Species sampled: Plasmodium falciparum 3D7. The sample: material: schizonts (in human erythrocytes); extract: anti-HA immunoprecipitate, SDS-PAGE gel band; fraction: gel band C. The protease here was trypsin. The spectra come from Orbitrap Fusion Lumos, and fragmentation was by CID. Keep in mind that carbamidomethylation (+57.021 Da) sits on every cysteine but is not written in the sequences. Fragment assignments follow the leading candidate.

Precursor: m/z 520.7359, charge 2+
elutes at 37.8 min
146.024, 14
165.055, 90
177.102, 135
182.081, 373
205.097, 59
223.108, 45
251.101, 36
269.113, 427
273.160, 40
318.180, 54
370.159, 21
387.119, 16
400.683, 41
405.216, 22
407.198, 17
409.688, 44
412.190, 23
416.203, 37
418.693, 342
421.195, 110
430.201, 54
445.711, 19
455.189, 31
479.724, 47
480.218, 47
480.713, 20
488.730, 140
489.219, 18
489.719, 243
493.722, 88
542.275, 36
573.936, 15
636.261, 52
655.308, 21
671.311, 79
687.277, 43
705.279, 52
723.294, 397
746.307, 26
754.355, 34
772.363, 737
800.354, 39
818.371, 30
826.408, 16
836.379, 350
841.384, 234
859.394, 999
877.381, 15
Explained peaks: y1 = 182.081; y2 = 269.113; y3 = 370.159; y5 = 636.261; y6 = 723.294; y7 = 836.379; y7++ = 418.693; b2 = 205.097; b3 = 318.180; b4 = 405.216; b5 = 542.275; b6 = 671.311; b7 = 772.363; b8 = 859.394; b8++ = 430.201; y2-H2O = 251.101; y6-H2O = 705.279; y7-H2O = 818.371; y7-H2O++ = 409.688; b7-H2O = 754.355; b8-H2O = 841.384; b8-H2O++ = 421.195; a2 = 177.102; internal-SHET = 455.189
Peptide: GFISHETSY
Match probability: 0.99
Chemical formula: C47H65N11O16
Monoisotopic mass: 1039.4611 Da
Mass error: -3.7 ppm
Bond coverage: 7 of 8
Protein match: Serine-repeat antigen protein 6 (SERA6, Q9TY96)
Location: 750-758
Organism: Plasmodium falciparum
Order not fixed by the main ion series: G1-F2